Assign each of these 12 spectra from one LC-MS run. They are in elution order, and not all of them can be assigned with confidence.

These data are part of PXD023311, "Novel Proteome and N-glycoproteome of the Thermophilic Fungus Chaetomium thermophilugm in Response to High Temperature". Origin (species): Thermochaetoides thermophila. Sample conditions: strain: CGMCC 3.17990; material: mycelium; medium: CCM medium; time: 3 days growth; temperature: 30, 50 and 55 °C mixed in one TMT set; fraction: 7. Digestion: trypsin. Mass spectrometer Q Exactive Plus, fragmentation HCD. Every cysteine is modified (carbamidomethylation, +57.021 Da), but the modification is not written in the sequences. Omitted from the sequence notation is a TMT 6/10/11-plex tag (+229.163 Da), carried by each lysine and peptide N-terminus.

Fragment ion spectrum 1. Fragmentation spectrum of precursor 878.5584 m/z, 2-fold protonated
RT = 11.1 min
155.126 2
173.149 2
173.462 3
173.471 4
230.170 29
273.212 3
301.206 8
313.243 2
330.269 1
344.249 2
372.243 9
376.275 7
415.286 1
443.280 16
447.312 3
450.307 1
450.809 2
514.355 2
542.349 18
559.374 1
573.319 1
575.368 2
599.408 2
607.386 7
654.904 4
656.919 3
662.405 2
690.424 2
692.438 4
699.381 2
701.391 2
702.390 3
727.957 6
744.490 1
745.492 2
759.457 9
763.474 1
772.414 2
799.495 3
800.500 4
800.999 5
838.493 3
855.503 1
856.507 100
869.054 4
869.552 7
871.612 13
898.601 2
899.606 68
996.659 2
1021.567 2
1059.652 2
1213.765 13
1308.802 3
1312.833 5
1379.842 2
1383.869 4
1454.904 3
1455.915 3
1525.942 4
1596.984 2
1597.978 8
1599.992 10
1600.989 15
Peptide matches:
  AAAVKPPSQAK via the M+1 peak	confident
Molecular formula: C71[13C]12H142N17[15N]3O20
Calculated mass: 1754.1023 Da
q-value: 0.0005
Observed mass: 1755.102 Da (M+1 peak)
Marked peaks: cleaved tag 230.170, a(1) 273.212, b(1) 301.206, a(2) 344.249, b(2) 372.243, y(1) 376.275, a(3) 415.286, b(3) 443.280, y(2) 447.312, b(5)²⁺ 450.307, b(5)²⁺+i 450.809, a(4) 514.355, b(4) 542.349, y(3) 575.368, internal AAVK 599.408, y(7)²⁺ 607.386, b(9)²⁺ 654.904, y(8)²⁺ 656.919, y(4) 662.405, b(10)²⁺ 690.424, y(9)²⁺ 692.438, y(10)²⁺ 727.957, y(5) 759.457, y(6)-H2O 838.493, y(6) 856.507, precursor-H2O²⁺ 869.054, precursor-H2O²⁺+i 869.552, a(5) 871.612, b(5) 899.606, b(6) 996.659, y(7) 1213.765, b(9) 1308.802, y(8) 1312.833, b(10) 1379.842, y(9) 1383.869, y(10) 1454.904, y(10)+i 1455.915

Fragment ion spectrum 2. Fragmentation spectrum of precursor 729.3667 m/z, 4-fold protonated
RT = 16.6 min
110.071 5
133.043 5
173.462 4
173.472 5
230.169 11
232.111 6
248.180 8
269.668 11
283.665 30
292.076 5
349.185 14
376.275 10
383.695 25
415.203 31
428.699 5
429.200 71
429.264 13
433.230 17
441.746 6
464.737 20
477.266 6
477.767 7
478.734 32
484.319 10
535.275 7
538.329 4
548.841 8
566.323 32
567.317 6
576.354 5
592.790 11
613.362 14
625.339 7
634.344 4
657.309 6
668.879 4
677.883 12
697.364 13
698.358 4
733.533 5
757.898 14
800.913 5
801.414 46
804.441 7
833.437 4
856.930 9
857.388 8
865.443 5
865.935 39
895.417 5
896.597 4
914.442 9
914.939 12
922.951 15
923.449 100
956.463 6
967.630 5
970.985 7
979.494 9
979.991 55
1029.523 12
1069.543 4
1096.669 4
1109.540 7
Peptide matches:
  QAHMCVLN[Deamidated]ESCEEEAYKK	likely
  QAHMCVLNESCEEEAYKK via the M+1 peak	unlikely
The extra dalton could be deamidation or an isotope peak.
Observed mass: 2913.438 Da
Marked peaks, taking the likeliest candidate: imm H 110.071, imm C(cam) 133.043, cleaved tag 230.169, b(3)²⁺ 283.665, internal MC 292.076, b(4)²⁺ 349.185, y(1) 376.275, b(5)²⁺ 429.200, b(2) 429.264, b(6)²⁺ 478.734, y(4)²⁺ 484.319, b(7)²⁺ 535.275, a(3) 538.329, y(5)²⁺ 548.841, b(3) 566.323, b(8)²⁺ 592.790, y(6)²⁺ 613.362, b(9)²⁺ 657.309, y(7)-H2O²⁺ 668.879, y(7)²⁺ 677.883, b(4) 697.364, y(2) 733.533, y(8)²⁺ 757.898, y(9)²⁺ 801.414, y(10)-H2O²⁺ 856.930, b(5) 857.388, y(10)²⁺ 865.935, y(3) 896.597, y(11)-H2O²⁺ 914.442, y(11)-NH3²⁺ 914.939, y(11)²⁺ 923.449, b(6) 956.463, y(4) 967.630, y(12)-H2O²⁺ 970.985, y(12)²⁺ 979.991, y(13)²⁺ 1029.523, b(7) 1069.543, y(5) 1096.669, y(14)²⁺ 1109.540

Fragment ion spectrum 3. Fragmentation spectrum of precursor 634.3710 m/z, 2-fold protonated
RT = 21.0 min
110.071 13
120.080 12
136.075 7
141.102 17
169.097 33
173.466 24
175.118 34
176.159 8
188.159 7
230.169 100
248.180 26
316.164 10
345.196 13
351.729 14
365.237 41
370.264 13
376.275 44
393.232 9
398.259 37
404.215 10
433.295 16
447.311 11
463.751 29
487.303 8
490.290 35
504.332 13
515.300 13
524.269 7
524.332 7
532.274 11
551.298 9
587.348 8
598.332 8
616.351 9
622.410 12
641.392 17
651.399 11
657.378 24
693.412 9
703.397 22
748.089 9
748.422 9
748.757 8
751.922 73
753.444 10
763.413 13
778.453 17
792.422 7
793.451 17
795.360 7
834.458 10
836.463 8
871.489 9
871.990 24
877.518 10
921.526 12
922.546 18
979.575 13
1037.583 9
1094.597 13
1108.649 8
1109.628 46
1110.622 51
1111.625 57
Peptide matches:
  DGLTFAGK via the M+1 peak	probable
Molecular formula: C52[13C]8H97N11[15N]2O16
Calculated mass: 1265.7385 Da
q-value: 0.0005
Observed mass: 1266.727 Da (M+1 peak)
Marked peaks: imm F 120.080, cleaved tag 230.169, b(1) 345.196, y(1) 376.275, y(2) 433.295, a(3) 487.303, y(3) 504.332, b(3) 515.300, b(4)-H2O 598.332, b(4) 616.351, y(4) 651.399, b(5) 763.413, b(6) 834.458, y(7) 922.546

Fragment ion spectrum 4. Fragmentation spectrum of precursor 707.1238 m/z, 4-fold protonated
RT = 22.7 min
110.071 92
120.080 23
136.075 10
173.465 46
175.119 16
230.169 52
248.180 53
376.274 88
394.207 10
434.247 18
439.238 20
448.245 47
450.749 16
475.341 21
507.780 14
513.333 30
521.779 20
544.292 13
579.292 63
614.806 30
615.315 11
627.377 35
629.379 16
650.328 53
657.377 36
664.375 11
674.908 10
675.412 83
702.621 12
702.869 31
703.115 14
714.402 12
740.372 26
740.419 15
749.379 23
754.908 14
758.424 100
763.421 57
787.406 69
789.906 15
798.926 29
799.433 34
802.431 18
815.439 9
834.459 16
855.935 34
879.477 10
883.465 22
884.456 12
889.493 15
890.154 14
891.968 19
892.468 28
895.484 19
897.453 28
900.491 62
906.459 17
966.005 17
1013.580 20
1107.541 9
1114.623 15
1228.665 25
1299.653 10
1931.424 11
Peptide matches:
  QEGITHFN[Deamidated]AAPTVNTLLCNHK via the M+1 peak	probable
Molecular formula: C118[13C]8H200N32[15N]2O37S
Calculated mass: 2823.4743 Da
Observed mass: 2824.466 Da (M+1 peak)
Marked peaks: imm H 110.071, imm F 120.080, cleaved tag 230.169, y(1) 376.274, y(4)²⁺ 394.207, b(6)-H2O²⁺ 439.238, b(6)²⁺ 448.245, y(5)²⁺ 450.749, y(2) 513.333, b(7)²⁺ 521.779, b(3) 544.292, b(8)²⁺ 579.292, b(9)²⁺ 614.806, y(3) 627.377, a(4) 629.379, b(10)²⁺ 650.328, b(4) 657.377, y(9)²⁺ 664.375, precursor-NH3⁴⁺ 702.621, precursor-NH3⁴⁺+i 702.869, precursor-NH3⁴⁺+2i 703.115, b(12)-H2O²⁺ 740.372, b(5)-H2O 740.419, b(12)²⁺ 749.379, y(11)-NH3²⁺ 754.908, b(5) 758.424, y(11)²⁺ 763.421, y(4) 787.406, b(13)-H2O²⁺ 789.906, y(13)²⁺ 834.459, b(14)²⁺ 855.935, y(5)-NH3 883.465, y(14)²⁺ 891.968, y(14)²⁺+i 892.468, b(6) 895.484, b(15)-H2O²⁺ 897.453, y(5) 900.491, b(15)²⁺ 906.459, y(6) 1013.580, y(7) 1114.623, y(8) 1228.665, b(10) 1299.653

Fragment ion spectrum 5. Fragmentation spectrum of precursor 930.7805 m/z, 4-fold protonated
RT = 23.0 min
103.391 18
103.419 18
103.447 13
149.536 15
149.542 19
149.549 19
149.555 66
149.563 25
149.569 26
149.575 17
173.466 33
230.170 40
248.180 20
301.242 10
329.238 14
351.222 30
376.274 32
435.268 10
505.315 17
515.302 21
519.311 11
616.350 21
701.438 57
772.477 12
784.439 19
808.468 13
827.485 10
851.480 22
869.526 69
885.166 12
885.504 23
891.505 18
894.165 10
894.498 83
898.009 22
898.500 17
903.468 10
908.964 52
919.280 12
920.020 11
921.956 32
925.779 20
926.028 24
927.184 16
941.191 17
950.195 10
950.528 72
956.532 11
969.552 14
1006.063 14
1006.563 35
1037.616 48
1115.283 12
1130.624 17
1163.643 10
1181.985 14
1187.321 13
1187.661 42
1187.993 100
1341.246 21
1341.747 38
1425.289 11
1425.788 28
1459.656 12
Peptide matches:
  VGETPAPVEELKVEKEEEPAPAPVEK via the M+2 peak	confident
Molecular formula: C156[13C]16H281N33[15N]4O52
Calculated mass: 3717.0899 Da
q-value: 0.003
Observed mass: 3719.093 Da (M+2 peak)
Marked peaks: cleaved tag 230.170, a(1) 301.242, b(1) 329.238, y(4)²⁺ 351.222, y(1) 376.274, y(6)²⁺ 435.268, y(2) 505.315, b(3) 515.302, y(8)²⁺ 519.311, b(4) 616.350, y(4) 701.438, y(5) 772.477, b(6) 784.439, b(16)³⁺ 808.468, y(16)³⁺ 827.485, b(17)³⁺ 851.480, y(6) 869.526, y(12)²⁺ 891.505, b(18)³⁺ 894.498, precursor-H2O⁴⁺ 925.779, precursor-NH3⁴⁺ 926.028, b(20)³⁺ 950.528, b(22)³⁺ 1006.563, y(8) 1037.616, y(25)³⁺ 1130.624, b(18)²⁺ 1341.246, b(18)²⁺+i 1341.747, b(20)²⁺ 1425.289, b(20)²⁺+i 1425.788

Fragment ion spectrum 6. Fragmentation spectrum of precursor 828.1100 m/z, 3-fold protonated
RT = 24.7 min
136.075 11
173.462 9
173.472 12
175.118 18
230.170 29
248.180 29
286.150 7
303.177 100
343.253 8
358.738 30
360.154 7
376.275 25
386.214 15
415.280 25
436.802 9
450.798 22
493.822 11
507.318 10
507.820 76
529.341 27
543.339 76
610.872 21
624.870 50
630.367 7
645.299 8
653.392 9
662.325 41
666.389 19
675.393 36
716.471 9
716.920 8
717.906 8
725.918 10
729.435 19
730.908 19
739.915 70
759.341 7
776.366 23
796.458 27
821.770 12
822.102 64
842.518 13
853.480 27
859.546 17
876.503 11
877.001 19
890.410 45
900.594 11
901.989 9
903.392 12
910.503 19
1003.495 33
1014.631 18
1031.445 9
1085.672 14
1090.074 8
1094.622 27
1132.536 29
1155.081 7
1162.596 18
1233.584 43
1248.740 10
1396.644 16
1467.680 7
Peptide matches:
  KEIANAYTELNNPFDQR via the M+1 peak	confident
Molecular formula: C104[13C]8H175N27[15N]2O34
Calculated mass: 2480.3065 Da
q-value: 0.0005
Observed mass: 2481.308 Da (M+1 peak)
Marked peaks: imm Y 136.075, y(1) 175.118, cleaved tag 230.170, y(2)-NH3 286.150, y(2) 303.177, b(2)²⁺ 358.738, internal PFD 360.154, b(3)²⁺ 415.280, b(4)²⁺ 450.798, b(5)²⁺ 507.820, b(6)²⁺ 543.339, b(7)²⁺ 624.870, y(5)-NH3 645.299, y(5) 662.325, b(8)-H2O²⁺ 666.389, b(8)²⁺ 675.393, b(2) 716.471, b(9)-H2O²⁺ 730.908, b(9)²⁺ 739.915, y(6)-NH3 759.341, y(6) 776.366, b(10)²⁺ 796.458, precursor-H2O³⁺ 821.770, precursor-NH3³⁺ 822.102, b(11)²⁺ 853.480, y(7) 890.410, b(4) 900.594, b(12)-NH3²⁺ 901.989, b(12)²⁺ 910.503, y(8) 1003.495, b(5) 1014.631, b(6) 1085.672, b(15)²⁺ 1090.074, y(9) 1132.536, y(10) 1233.584, b(7) 1248.740, y(11) 1396.644, y(12) 1467.680

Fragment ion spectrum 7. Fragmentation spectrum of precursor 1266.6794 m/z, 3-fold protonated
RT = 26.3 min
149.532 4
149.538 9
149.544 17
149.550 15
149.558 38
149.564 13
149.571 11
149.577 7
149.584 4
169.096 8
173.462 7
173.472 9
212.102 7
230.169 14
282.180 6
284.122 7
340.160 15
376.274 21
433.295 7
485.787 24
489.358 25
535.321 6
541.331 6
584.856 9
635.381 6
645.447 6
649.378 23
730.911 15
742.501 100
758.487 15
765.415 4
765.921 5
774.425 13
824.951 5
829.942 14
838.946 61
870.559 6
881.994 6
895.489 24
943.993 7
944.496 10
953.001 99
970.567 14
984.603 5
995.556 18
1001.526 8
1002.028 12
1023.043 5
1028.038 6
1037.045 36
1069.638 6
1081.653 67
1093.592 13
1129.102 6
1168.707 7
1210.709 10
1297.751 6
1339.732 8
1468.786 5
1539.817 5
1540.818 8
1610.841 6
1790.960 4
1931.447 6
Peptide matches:
  NGKPDVVEYSEIDPAIAAEEEPNQPGVLK via the M+2 peak	confident
Molecular formula: C160[13C]12H274N37[15N]3O55
Calculated mass: 3795.0187 Da
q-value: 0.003
Observed mass: 3797.016 Da (M+2 peak)
Marked peaks: internal PA 169.096, internal PN 212.102, cleaved tag 230.169, internal PAI 282.180, internal DPA 284.122, internal PNQ 340.160, y(1) 376.274, b(5)²⁺ 485.787, y(2) 489.358, b(6)²⁺ 535.321, y(8)²⁺ 541.331, b(7)²⁺ 584.856, y(4) 645.447, b(8)²⁺ 649.378, b(9)²⁺ 730.911, y(5) 742.501, b(3) 758.487, b(10)-H2O²⁺ 765.415, b(10)-H2O²⁺+i 765.921, b(10)²⁺ 774.425, b(11)-H2O²⁺ 829.942, b(11)²⁺ 838.946, y(6) 870.559, b(12)²⁺ 895.489, b(13)-H2O²⁺ 943.993, b(13)-NH3²⁺ 944.496, b(13)²⁺ 953.001, b(5) 970.567, y(7) 984.603, b(14)²⁺ 1001.526, b(14)²⁺+i 1002.028, b(15)-H2O²⁺ 1028.038, b(15)²⁺ 1037.045, b(6) 1069.638, y(8) 1081.653, b(16)²⁺ 1093.592, b(17)²⁺ 1129.102, b(7) 1168.707, b(8) 1297.751, y(10) 1339.732, y(11) 1468.786, y(12) 1539.817, y(12)+i 1540.818, y(13) 1610.841

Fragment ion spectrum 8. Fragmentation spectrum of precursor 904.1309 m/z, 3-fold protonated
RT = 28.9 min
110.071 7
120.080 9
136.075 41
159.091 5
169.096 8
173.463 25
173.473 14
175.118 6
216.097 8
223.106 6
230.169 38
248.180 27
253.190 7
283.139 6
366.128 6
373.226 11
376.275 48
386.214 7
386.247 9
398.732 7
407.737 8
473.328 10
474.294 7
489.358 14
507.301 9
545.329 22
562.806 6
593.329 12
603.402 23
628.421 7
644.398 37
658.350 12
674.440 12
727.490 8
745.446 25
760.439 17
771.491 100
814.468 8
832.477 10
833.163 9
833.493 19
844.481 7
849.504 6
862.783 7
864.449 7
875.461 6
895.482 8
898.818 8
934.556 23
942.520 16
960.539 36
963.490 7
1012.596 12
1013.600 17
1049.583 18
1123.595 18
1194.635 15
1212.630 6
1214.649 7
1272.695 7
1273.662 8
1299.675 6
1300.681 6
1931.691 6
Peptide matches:
  MLAVTSQYASESYDYPANLK via the M+1 peak	confident
Molecular formula: C116[13C]8H191N25[15N]2O38S
Calculated mass: 2708.3773 Da
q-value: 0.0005
Observed mass: 2709.371 Da (M+1 peak)
Marked peaks: imm Y 136.075, internal PA 169.096, internal SQ 216.097, cleaved tag 230.169, internal PAN 283.139, internal SYD 366.128, y(1) 376.275, y(5)²⁺ 386.247, b(2) 474.294, y(2) 489.358, b(3) 545.329, y(3) 603.402, b(4) 644.398, y(4) 674.440, b(5) 745.446, y(5) 771.491, b(6)-H2O 814.468, b(6) 832.477, y(6) 934.556, b(7)-H2O 942.520, b(7) 960.539, y(7) 1049.583, b(8) 1123.595, b(9) 1194.635, y(9) 1299.675, y(9)+i 1300.681

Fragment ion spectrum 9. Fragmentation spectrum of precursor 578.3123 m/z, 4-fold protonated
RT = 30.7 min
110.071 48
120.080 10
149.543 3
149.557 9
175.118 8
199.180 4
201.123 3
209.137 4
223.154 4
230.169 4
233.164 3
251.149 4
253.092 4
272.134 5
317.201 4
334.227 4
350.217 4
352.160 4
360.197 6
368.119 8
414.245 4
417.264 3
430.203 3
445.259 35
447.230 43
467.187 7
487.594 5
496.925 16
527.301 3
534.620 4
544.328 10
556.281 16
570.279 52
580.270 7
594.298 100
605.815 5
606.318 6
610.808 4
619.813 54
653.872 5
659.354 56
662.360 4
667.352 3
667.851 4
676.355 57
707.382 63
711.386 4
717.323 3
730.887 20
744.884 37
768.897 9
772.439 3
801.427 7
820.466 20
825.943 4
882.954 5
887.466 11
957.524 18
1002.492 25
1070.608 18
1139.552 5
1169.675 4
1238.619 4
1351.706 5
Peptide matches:
  SQVDIDDHVIHLLFSANR via the M+2 peak	confident
Molecular formula: C99[13C]4H163N28[15N]O31
Calculated mass: 2307.2174 Da
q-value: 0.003
Observed mass: 2309.220 Da (M+2 peak)
Marked peaks: imm H 110.071, imm F 120.080, y(1) 175.118, internal IH-CO 223.154, cleaved tag 230.169, internal IH 251.149, internal DH 253.092, y(2)-NH3 272.134, b(1) 317.201, internal HVI 350.217, internal DHV 352.160, y(3) 360.197, internal DDH 368.119, a(2) 417.264, y(4)-NH3 430.203, b(2) 445.259, y(4) 447.230, internal DDHV 467.187, b(11)³⁺ 496.925, b(3)-NH3 527.301, b(12)³⁺ 534.620, b(3) 544.328, b(8)²⁺ 570.279, y(5) 594.298, b(9)-H2O²⁺ 610.808, b(9)²⁺ 619.813, y(11)²⁺ 653.872, b(4) 659.354, b(10)-H2O²⁺ 667.352, b(10)-H2O²⁺+i 667.851, b(10)²⁺ 676.355, y(6) 707.382, y(12)²⁺ 711.386, b(11)²⁺ 744.884, y(13)²⁺ 768.897, b(5) 772.439, b(12)²⁺ 801.427, y(7) 820.466, y(15)²⁺ 882.954, b(6) 887.466, y(8) 957.524, b(7) 1002.492, y(9) 1070.608, b(8) 1139.552, y(10) 1169.675, b(9) 1238.619, b(10) 1351.706

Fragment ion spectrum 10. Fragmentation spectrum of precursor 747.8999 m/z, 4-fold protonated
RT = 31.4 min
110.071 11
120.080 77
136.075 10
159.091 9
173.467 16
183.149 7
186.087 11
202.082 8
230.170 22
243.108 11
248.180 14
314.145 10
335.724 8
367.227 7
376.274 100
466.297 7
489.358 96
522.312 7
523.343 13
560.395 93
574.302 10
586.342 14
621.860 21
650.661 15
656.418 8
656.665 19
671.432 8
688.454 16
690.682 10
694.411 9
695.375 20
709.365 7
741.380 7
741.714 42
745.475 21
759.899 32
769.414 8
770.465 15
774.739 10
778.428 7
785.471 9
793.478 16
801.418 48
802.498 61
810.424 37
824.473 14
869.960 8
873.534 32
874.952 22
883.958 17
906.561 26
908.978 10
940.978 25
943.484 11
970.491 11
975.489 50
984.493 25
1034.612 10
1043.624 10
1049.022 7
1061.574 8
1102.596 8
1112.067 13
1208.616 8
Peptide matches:
  HVVEVLHQAM[Oxidation]ETFNSFAGGQALK via the M+1 peak	confident
Molecular formula: C128[13C]8H213N33[15N]2O38S
Calculated mass: 2986.5741 Da
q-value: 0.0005
Observed mass: 2987.570 Da (M+1 peak)
Marked peaks: imm H 110.071, imm F 120.080, internal GQ 186.087, internal NS 202.082, cleaved tag 230.170, internal GGQ 243.108, internal AGGQ 314.145, b(1) 367.227, y(1) 376.274, b(2) 466.297, y(2) 489.358, b(7)²⁺ 522.312, y(3) 560.395, b(8)²⁺ 586.342, b(9)²⁺ 621.860, b(15)³⁺ 656.665, y(4)-NH3 671.432, y(4) 688.454, b(4) 694.411, b(10)²⁺ 695.375, y(5) 745.475, b(11)²⁺ 759.899, y(6)-NH3 785.471, b(5) 793.478, b(12)-H2O²⁺ 801.418, y(6) 802.498, b(12)²⁺ 810.424, y(7) 873.534, b(13)-H2O²⁺ 874.952, b(13)²⁺ 883.958, b(6) 906.561, b(14)²⁺ 940.978, b(15)-H2O²⁺ 975.489, b(15)²⁺ 984.493, b(7) 1043.624, b(16)-H2O²⁺ 1049.022

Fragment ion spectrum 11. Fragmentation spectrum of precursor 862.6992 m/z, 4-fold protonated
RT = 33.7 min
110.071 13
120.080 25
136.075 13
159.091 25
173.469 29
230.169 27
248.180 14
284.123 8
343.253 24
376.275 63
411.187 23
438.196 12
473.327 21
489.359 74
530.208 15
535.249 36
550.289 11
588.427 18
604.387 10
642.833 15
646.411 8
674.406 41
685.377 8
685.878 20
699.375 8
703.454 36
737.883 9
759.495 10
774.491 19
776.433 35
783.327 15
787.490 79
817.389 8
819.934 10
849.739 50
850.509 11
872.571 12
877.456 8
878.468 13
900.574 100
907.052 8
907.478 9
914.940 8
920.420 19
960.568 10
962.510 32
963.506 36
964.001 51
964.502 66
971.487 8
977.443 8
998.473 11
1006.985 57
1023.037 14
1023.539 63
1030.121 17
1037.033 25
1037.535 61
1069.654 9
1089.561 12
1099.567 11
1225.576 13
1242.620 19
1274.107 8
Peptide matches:
  LPSFLLPPGPADPSGQGGPEGFHWGDDLK via the M+1 peak	probable
Molecular formula: C154[13C]8H238N36[15N]2O45
Calculated mass: 3445.7712 Da
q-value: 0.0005
Observed mass: 3446.768 Da (M+1 peak)
Marked peaks: imm H 110.071, imm F 120.080, imm W 159.091, cleaved tag 230.169, internal PAD 284.123, b(1) 343.253, y(1) 376.275, internal PGPAD 438.196, y(2) 489.359, internal PPGPAD 535.249, y(7)²⁺ 550.289, y(3) 604.387, a(4) 646.411, b(4) 674.406, a(5) 759.495, y(5) 776.433, b(5) 787.490, y(22)³⁺ 817.389, y(23)³⁺ 849.739, b(6) 900.574, y(15)²⁺ 914.940, y(6) 962.510, y(6)+i 963.506, y(17)-NH3²⁺ 998.473, y(17)²⁺ 1006.985, y(7) 1099.567, y(22)²⁺ 1225.576, y(23)²⁺ 1274.107

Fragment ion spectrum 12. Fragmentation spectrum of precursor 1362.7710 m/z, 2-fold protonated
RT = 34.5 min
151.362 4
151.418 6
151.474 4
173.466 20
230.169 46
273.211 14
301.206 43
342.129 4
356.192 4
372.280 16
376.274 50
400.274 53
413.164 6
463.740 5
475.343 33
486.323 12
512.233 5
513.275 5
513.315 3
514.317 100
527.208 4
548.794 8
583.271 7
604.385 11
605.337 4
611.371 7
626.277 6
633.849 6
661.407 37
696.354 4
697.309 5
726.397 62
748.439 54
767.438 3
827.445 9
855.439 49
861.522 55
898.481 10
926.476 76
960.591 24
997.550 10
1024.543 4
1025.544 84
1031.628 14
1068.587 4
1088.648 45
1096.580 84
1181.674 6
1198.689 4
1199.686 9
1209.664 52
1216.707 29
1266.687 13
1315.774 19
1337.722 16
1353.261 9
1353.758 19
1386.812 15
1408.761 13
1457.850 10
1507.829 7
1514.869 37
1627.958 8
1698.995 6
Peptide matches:
  AVNPDEAVAIGAAVQGAVLSGEVK via the M+1 peak	confident
Molecular formula: C114[13C]8H205N29[15N]2O38
Calculated mass: 2722.5271 Da
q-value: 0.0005
Observed mass: 2723.527 Da (M+1 peak)
Marked peaks: cleaved tag 230.169, a(1) 273.211, b(1) 301.206, internal PDE 342.129, internal AVQG 356.192, a(2) 372.280, y(1) 376.274, b(2) 400.274, internal PDEA 413.164, y(2) 475.343, a(3) 486.323, internal PDEAV 512.233, b(3) 514.317, internal PDEAVA 583.271, y(3) 604.385, b(4) 611.371, y(4) 661.407, b(5) 726.397, y(5) 748.439, a(6) 827.445, b(6) 855.439, y(6) 861.522, a(7) 898.481, b(7) 926.476, y(7) 960.591, a(8) 997.550, b(8) 1025.544, y(8) 1031.628, a(9) 1068.587, y(9) 1088.648, b(9) 1096.580, a(10) 1181.674, y(10)-H2O 1198.689, y(10)-NH3 1199.686, b(10) 1209.664, y(10) 1216.707, b(11) 1266.687, y(11) 1315.774, b(12) 1337.722, precursor-H2O²⁺ 1353.261, precursor-NH3²⁺ 1353.758, y(12) 1386.812, b(13) 1408.761, y(13) 1457.850, b(14) 1507.829, y(14) 1514.869, y(15) 1627.958, y(16) 1698.995